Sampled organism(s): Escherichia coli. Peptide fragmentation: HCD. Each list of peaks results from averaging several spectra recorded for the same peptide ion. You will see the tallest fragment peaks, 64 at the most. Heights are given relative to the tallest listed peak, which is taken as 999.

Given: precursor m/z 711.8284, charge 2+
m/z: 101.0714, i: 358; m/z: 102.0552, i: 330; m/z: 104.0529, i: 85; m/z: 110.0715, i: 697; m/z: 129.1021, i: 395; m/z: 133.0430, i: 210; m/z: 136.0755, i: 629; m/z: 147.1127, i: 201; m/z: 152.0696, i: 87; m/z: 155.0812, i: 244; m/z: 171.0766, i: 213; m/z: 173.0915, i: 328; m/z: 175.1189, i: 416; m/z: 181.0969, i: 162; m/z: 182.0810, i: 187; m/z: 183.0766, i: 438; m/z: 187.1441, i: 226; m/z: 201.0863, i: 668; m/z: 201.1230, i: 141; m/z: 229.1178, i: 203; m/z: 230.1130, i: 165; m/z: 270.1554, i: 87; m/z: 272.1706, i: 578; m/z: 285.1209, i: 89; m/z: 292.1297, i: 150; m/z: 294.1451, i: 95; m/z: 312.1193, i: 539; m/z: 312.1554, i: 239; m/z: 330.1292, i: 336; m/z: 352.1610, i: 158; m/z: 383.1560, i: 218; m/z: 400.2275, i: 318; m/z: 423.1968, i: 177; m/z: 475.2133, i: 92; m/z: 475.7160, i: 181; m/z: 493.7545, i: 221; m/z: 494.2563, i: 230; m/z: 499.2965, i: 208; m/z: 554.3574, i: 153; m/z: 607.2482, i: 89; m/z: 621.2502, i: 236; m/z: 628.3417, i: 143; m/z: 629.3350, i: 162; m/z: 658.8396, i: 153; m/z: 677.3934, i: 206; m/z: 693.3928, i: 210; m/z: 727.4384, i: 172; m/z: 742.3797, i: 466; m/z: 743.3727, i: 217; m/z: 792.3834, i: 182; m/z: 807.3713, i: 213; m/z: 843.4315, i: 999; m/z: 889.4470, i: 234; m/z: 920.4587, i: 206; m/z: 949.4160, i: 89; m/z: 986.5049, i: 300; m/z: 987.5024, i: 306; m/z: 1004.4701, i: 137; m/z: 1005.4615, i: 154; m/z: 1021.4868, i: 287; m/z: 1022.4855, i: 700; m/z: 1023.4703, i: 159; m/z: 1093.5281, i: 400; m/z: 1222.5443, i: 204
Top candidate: EAEAY(+15.99)TNEVQPR
Certainty: 99%
Modified residues: oxidation on Y5 | Formula: C59H91N17O24 | Calculated monoisotopic mass: 1421.6423 Da | Share of listed intensity explained: 53% | Bond coverage: 10 of 11 | Order not fixed by the main ion series: E1-A2
Matched peaks:
m/z: 101.0714, i: 358, label: Q immonium; m/z: 102.0552, i: 330, label: a1; m/z: 104.0529, i: 85, label: ?; m/z: 110.0715, i: 697, label: ?; m/z: 129.1021, i: 395, label: ?; m/z: 133.0430, i: 210, label: ?; m/z: 136.0755, i: 629, label: Y immonium; m/z: 147.1127, i: 201, label: ?; m/z: 152.0696, i: 87, label: ?; m/z: 155.0812, i: 244, label: ?; m/z: 171.0766, i: 213, label: ?; m/z: 173.0915, i: 328, label: a2; m/z: 175.1189, i: 416, label: y1; m/z: 181.0969, i: 162, label: ?; m/z: 182.0810, i: 187, label: ?; m/z: 183.0766, i: 438, label: b2-H2O; m/z: 187.1441, i: 226, label: ?; m/z: 201.0863, i: 668, label: b2; m/z: 201.1230, i: 141, label: int(EV-CO); m/z: 229.1178, i: 203, label: int(EV); m/z: 230.1130, i: 165, label: ?; m/z: 270.1554, i: 87, label: ?; m/z: 272.1706, i: 578, label: y2; m/z: 285.1209, i: 89, label: ?; m/z: 292.1297, i: 150, label: ?; m/z: 294.1451, i: 95, label: ?; m/z: 312.1193, i: 539, label: b3-H2O; m/z: 312.1554, i: 239, label: ?; m/z: 330.1292, i: 336, label: b3; m/z: 352.1610, i: 158, label: ?; m/z: 383.1560, i: 218, label: b4-H2O; m/z: 400.2275, i: 318, label: y3; m/z: 423.1968, i: 177, label: ?; m/z: 475.2133, i: 92, label: ?; m/z: 475.7160, i: 181, label: ?; m/z: 493.7545, i: 221, label: ?; m/z: 494.2563, i: 230, label: ?; m/z: 499.2965, i: 208, label: y4; m/z: 554.3574, i: 153, label: ?; m/z: 607.2482, i: 89, label: ?; m/z: 621.2502, i: 236, label: ?; m/z: 628.3417, i: 143, label: y5; m/z: 629.3350, i: 162, label: ?; m/z: 658.8396, i: 153, label: ?; m/z: 677.3934, i: 206, label: ?; m/z: 693.3928, i: 210, label: ?; m/z: 727.4384, i: 172, label: ?; m/z: 742.3797, i: 466, label: y6; m/z: 743.3727, i: 217, label: y6 13C; m/z: 792.3834, i: 182, label: ?; m/z: 807.3713, i: 213, label: ?; m/z: 843.4315, i: 999, label: y7; m/z: 889.4470, i: 234, label: ?; m/z: 920.4587, i: 206, label: ?; m/z: 949.4160, i: 89, label: ?; m/z: 986.5049, i: 300, label: ?; m/z: 987.5024, i: 306, label: ?; m/z: 1004.4701, i: 137, label: y8-H2O; m/z: 1005.4615, i: 154, label: y8-NH3; m/z: 1021.4868, i: 287, label: ?; m/z: 1022.4855, i: 700, label: y8; m/z: 1023.4703, i: 159, label: ?; m/z: 1093.5281, i: 400, label: y9; m/z: 1222.5443, i: 204, label: y10